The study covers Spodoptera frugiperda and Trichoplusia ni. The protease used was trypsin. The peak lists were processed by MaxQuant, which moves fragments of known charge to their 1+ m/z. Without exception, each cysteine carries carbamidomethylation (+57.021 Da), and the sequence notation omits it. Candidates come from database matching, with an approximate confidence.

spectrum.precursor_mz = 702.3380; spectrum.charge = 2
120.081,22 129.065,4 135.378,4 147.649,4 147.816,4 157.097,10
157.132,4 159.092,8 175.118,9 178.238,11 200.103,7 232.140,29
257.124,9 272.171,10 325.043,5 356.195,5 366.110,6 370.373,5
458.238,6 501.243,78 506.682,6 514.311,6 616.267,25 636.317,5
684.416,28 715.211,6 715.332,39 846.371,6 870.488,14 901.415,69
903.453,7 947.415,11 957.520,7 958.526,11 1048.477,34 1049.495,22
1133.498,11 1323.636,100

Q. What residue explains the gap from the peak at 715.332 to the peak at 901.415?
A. With a residue mass of 186.079, tryptophan (W) matches the gap of 186.083.

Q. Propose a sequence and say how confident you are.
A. VGAQFWVDGPDGR (confident, 99%)

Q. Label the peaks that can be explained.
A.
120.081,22 [immonium F] 129.065,4 [internal GA] 135.378,4 [?] 147.649,4 [?] 147.816,4 [?] 157.097,10 [b2]
157.132,4 [?] 159.092,8 [immonium W] 175.118,9 [y1] 178.238,11 [?] 200.103,7 [internal AQ] 232.140,29 [y2]
257.124,9 [internal GAQ] 272.171,10 [?] 325.043,5 [?] 356.195,5 [b4] 366.110,6 [?] 370.373,5 [?]
458.238,6 [?] 501.243,78 [y5] 506.682,6 [?] 514.311,6 [?] 616.267,25 [y6] 636.317,5 [?]
684.416,28 [?] 715.211,6 [?] 715.332,39 [y7] 846.371,6 [?] 870.488,14 [?] 901.415,69 [y8]
903.453,7 [?] 947.415,11 [?] 957.520,7 [?] 958.526,11 [?] 1048.477,34 [y9] 1049.495,22 [?]
1133.498,11 [?] 1323.636,100 [?]

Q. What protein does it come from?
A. PAS domain-containing serine/threonine-protein kinase-like (LOC113496595, A0A7E5VTJ9, Trichoplusia ni), residues 868 to 880; it is shared, with other genes numbering 1.

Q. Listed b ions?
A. b2 and b4.

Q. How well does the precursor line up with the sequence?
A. Against the calculated m/z of 702.3388, the error is -1.1 ppm.

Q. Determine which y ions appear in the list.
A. y1, y2, y5, y6, y7, y8 and y9.